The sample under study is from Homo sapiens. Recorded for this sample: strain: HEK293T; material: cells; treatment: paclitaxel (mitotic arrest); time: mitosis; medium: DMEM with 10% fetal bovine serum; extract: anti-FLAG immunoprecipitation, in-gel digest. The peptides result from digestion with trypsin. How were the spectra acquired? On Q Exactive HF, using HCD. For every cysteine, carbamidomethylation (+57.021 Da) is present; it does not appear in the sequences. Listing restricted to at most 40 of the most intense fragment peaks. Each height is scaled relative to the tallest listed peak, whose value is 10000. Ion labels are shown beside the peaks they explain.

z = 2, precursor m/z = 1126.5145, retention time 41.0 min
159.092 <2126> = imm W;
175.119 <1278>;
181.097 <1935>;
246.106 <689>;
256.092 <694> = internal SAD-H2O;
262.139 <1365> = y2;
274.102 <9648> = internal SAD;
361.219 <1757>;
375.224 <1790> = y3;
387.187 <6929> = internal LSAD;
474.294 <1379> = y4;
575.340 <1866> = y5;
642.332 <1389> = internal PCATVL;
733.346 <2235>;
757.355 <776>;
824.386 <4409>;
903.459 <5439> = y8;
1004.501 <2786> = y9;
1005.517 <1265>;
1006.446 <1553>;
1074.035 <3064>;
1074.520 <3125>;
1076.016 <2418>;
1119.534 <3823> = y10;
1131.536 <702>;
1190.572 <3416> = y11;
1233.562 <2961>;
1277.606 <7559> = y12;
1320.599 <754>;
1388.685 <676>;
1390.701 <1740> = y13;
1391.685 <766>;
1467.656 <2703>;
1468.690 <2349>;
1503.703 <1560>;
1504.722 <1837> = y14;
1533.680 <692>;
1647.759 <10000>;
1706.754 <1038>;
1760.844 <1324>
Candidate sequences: {"GSSWESNNLSADTPCATVLDK": "99%"}
Monoisotopic mass: 2251.0063 Da; Error: +3.6 ppm; Protein: Shugoshin 2 (SGO2, Q562F6); Location: 277-297; Measured neutral mass: 2251.014 Da; Residues whose order the peaks leave open: G1-N7, P14-A16, D20-K21